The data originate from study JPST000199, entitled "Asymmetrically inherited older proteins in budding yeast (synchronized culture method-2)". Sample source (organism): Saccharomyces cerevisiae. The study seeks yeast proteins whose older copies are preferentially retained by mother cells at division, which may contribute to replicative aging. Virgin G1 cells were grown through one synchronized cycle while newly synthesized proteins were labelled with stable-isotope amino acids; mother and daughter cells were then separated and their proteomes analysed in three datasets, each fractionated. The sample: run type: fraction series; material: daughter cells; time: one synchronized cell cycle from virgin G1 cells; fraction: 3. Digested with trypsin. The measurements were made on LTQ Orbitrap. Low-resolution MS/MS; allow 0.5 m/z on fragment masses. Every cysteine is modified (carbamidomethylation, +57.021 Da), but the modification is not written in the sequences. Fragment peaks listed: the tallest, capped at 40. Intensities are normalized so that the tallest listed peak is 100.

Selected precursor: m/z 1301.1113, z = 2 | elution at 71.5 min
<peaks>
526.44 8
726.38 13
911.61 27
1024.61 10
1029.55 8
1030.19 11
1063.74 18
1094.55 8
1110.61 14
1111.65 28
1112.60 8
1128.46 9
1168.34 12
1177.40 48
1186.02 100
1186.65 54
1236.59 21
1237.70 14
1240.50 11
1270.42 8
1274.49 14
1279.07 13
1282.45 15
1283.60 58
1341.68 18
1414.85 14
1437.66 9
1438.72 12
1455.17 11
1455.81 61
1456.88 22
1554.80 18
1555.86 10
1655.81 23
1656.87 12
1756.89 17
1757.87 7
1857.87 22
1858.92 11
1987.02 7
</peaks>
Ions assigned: y22^2 1186.02 | y13 1455.81 | y22-H2O^2 1177.40 | y10 1111.65 | y8 911.61 | y15 1655.81 | y13 M+1 1456.88 | y17 or b18-H2O 1857.87 | y12 1341.68 | y14 1554.80 | y16 1756.89 | y6 726.38 | y15 M+1 1656.87 | y13-NH3 1438.72 | y11 1240.50 | y14 M+1 1555.86 | y9 1024.61 | b11-H2O 1128.46 | y13-H2O 1437.66 | b10-H2O or y19^2 1029.55 | y10 M+1 1112.60 | y10-NH3 1094.55 | y4 526.44 | y18 1987.02 | y16 M+1 1757.87
Match: TEPSEAETTTVNTESLGQAEHEIK (confidence 0.99)
Modified residues: none; Molecular formula: C107H173N29O46; Calculated mass: 2600.2089 Da; Intensity explained: 64%; Bond coverage: 13 of 23; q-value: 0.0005; From protein: Cell wall assembly regulator SMI1 (SMI1, P32566); Residues: 406-429; Precursor neutral mass: 2600.208 Da